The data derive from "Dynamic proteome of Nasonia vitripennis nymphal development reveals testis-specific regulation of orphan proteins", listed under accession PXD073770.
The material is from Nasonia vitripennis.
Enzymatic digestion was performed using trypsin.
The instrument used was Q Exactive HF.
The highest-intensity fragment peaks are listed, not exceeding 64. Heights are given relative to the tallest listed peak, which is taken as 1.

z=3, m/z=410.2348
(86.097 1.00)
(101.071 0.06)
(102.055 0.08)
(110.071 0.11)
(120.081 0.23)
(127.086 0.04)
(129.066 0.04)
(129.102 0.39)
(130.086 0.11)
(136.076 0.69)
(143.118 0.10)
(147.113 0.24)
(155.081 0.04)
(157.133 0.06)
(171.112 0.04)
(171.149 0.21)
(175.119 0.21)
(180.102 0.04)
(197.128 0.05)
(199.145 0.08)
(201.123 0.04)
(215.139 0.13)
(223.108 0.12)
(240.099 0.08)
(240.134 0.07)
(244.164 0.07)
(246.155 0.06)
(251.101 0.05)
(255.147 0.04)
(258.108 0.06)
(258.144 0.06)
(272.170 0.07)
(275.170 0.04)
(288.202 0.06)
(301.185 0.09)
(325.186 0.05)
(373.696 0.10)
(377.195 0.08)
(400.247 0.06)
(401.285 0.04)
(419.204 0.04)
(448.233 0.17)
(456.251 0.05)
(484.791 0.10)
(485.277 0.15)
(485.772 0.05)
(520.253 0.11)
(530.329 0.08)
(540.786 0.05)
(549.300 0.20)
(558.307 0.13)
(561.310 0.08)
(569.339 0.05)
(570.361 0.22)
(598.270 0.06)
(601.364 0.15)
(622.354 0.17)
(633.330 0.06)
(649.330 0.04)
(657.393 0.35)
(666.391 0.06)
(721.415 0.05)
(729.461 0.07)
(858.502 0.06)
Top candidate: IEQEKAELLR, probability 99%
PTMs: none
Formula: C53H93N15O18
Calculated monoisotopic mass: 1227.6823 Da
Share of listed intensity explained: 30%
Backbone bonds with an ion: 8 of 9
What each peak is: 86.097 [L/I immonium], 175.119 [y1], 549.300 [y9-H2O 2+], 601.364 [y5], 215.139 [a2], 558.307 [y9 2+], 301.185 [y5 2+], 102.055 [E immonium], 530.329 [y4], 729.461 [y6], 101.071 [Q immonium], 288.202 [y2], 858.502 [y7], 401.285 [y3]